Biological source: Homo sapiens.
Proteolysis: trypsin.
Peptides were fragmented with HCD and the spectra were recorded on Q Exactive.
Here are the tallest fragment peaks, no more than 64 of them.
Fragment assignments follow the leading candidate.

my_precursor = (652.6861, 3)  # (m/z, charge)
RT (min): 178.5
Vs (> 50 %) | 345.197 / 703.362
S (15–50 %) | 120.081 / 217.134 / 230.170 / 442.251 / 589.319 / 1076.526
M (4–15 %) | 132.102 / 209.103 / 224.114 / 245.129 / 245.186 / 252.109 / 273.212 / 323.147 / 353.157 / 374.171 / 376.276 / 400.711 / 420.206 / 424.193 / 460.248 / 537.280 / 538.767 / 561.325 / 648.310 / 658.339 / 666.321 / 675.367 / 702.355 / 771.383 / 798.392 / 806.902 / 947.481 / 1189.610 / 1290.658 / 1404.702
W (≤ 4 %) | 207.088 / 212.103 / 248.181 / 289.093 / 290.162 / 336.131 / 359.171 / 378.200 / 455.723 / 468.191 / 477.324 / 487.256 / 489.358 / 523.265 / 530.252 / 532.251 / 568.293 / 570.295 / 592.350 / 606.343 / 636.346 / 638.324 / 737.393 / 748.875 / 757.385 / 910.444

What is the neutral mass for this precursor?
From (m/z − 1.00728) × 3 we get 1955.036 Da.

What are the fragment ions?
{"132.102": "y1 +L", "245.186": "y2 +L", "345.197": "b1 +(tmt)-D", "442.251": "b2 +P", "589.319": "b3 +F", "703.362": "b4 +N", "947.481": "b6 +PF", "1076.526": "b7 +E", "1189.610": "b8 +L", "1290.658": "b9 +T", "1404.702": "b10 +N", "771.383": "b11++ +H", "806.902": "b12++ +A", "675.367": "y12-H2O++", "798.392": "b12-NH3++", "561.325": "a3", "209.103": "internal-HA", "212.103": "internal-NP", "217.134": "internal-PF-CO", "224.114": "internal-NH-CO", "245.129": "internal-PF", "252.109": "internal-NH", "323.147": "internal-NHA", "353.157": "internal-TNH", "359.171": "internal-PFN", "374.171": "internal-PFE", "424.193": "internal-TNHA", "487.256": "internal-PFEL", "120.081": "immonium F", "230.170": "intact tag"}

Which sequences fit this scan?
(tmt)-DPFNPFELTNHAVLL 0.99

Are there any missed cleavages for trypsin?
There are none.

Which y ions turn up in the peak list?
y1 and y2.

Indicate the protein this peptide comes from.
Dipeptidyl peptidase 1 (CTSC, P53634), residues 395 to 409.

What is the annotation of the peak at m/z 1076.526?
m/z 1076.526 is assigned as b7, that is, the first 7 residues (DPFNPFE), charge 1+.